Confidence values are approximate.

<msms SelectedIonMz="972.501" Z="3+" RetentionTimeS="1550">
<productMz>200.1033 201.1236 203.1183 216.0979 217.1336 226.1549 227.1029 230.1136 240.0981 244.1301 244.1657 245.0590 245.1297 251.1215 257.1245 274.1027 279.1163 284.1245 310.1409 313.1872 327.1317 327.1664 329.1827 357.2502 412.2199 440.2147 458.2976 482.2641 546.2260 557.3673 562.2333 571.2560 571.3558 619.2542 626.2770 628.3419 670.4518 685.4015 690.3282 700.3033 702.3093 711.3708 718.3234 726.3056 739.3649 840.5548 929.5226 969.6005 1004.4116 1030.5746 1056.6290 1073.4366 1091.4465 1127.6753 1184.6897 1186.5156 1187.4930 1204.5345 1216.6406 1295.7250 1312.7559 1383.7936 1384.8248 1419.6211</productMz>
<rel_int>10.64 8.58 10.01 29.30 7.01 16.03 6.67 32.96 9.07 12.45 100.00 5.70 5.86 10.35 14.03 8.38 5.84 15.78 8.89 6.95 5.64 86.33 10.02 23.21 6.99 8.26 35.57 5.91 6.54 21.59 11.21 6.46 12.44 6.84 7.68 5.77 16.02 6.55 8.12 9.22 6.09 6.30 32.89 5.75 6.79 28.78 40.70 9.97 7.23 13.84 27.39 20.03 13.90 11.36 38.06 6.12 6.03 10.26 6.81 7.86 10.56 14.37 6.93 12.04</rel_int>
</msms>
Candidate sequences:
1. FMGPEGVGNDSISQIAQGASEGLLVTLPK, high
Modifications: none
Molecular formula: C127H207N33O43S
Calculated mass: 2914.4746 Da
Bond coverage: 20 of 28
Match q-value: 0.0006
Precursor neutral mass: 2914.481 Da
Interpreted peaks: 244.1657 is y2, 357.2502 is y3, 458.2976 is y4, 557.3673 is y5, 670.4518 is y6, 840.5548 is y8, 969.6005 is y9, 1056.6290 is y10, 1127.6753 is y11, 1184.6897 is y12, 1312.7559 is y13, 1383.7936 is y14, 279.1163 is b2, 562.2333 is b5, 619.2542 is b6, 718.3234 is b7, 1004.4116 is b10, 1091.4465 is b11, 1204.5345 is b12, 1419.6211 is b14, 226.1549 is y2-H2O, 1295.7250 is y13-NH3, 1073.4366 is b11-H2O, 1186.5156 is b12-H2O, 251.1215 is a2, 690.3282 is a7, 200.1033 is int(AQ), 201.1236 is int(SI), 216.0979 is int(SQ), 227.1029 is int(PE), 257.1245 is int(AQG), 274.1027 is int(SEG), 284.1245 is int(GPE), 313.1872 is int(QIA), 329.1827 is int(ISQ), 440.2147 is int(PEGVG)

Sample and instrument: The peptides come from proteins digested with trypsin. The peptide ions were fragmented by HCD; the mass spectrometer was Q Exactive.